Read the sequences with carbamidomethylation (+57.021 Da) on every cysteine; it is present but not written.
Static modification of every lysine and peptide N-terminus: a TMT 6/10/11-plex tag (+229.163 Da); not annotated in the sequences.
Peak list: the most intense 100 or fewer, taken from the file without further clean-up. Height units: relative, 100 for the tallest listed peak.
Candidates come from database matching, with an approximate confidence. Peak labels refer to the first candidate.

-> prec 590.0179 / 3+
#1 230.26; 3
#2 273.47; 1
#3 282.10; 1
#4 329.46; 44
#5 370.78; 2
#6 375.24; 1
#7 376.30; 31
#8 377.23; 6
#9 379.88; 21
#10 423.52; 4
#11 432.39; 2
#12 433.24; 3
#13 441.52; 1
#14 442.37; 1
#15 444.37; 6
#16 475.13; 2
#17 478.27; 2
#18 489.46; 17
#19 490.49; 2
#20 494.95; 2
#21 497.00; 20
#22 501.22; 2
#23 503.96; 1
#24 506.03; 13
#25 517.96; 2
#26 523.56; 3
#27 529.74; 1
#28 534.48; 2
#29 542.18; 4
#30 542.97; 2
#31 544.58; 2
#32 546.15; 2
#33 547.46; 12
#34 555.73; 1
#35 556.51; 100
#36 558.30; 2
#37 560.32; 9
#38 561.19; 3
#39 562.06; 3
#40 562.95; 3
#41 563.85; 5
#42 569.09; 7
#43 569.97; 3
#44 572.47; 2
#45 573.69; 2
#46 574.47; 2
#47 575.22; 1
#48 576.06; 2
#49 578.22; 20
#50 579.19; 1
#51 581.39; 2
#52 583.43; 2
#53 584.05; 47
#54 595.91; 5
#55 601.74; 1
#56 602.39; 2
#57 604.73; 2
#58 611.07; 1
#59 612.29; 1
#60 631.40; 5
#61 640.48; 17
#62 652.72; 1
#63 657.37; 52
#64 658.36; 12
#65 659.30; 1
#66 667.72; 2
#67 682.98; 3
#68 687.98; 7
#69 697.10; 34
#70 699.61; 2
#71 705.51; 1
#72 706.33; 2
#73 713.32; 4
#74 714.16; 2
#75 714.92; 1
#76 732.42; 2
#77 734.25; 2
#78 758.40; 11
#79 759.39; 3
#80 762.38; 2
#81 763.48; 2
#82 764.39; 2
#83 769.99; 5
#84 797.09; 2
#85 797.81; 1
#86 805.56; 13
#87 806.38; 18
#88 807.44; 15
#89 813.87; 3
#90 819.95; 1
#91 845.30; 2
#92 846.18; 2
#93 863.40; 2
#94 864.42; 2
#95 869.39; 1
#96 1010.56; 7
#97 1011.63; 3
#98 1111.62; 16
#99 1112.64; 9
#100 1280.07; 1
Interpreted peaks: 376.30 y1 +K, 489.46 y2 +I, 560.32 y3 +A, 657.37 y4 +P, 329.46 y4++, 758.40 y5 +T, 379.88 y5++, 863.40 b6, 432.39 b6++, 1010.56 b7 +F, 506.03 b7++, 1111.62 b8 +T, 556.51 b8++, 697.10 b11++ +PAI, 497.00 b7-H2O++, 547.46 b8-H2O++, 595.91 b9-H2O++, 687.98 b11-H2O++, 640.48 b10++ or y4-NH3, 584.05 prec-H2O+++, 377.23 y1 M+1, 490.49 y2 M+1, 561.19 y3 M+1, 658.36 y4 M+1, 759.39 y5 M+1, 1011.63 b7 M+1, 1112.64 b8 M+1
Proposed sequence: TAVFNTFTPAIK, confident, 99%
Chemical formula: C78[13C]8H136N16[15N]2O21
Calculated mass: 1767.0337 Da
Explained intensity: 70%
Bond coverage: 6 of 11
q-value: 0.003
Neutral mass: 1767.032 Da
Residues whose order the peaks leave open: T1-T6

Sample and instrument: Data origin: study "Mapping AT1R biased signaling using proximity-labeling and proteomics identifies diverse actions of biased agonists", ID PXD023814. The sample was sourced from Homo sapiens. Experimental condition: material: cells (streptavidin-enriched proximity-labeled proteins); genotype: doxycycline-inducible AT1R-APEX overexpression; extract: biotin-streptavidin enrichment; method: TMT multiplexed labeling, Orbitrap. Proteins were proteolysed with trypsin. These are CID spectra. Expect fragment mass errors of up to 0.5 m/z.